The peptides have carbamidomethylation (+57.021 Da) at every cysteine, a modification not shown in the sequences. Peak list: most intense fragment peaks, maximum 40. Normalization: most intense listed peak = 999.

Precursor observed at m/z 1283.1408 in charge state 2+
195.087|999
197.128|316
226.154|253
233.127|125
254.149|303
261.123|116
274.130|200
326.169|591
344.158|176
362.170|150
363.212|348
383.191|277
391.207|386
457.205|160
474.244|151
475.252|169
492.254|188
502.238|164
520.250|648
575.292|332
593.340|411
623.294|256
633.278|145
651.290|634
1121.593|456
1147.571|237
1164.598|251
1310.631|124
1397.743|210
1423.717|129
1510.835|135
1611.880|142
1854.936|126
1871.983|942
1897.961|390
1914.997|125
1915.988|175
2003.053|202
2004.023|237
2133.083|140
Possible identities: no peptide assigned

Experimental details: Protease used: trypsin. Ion dissociation was performed by HCD.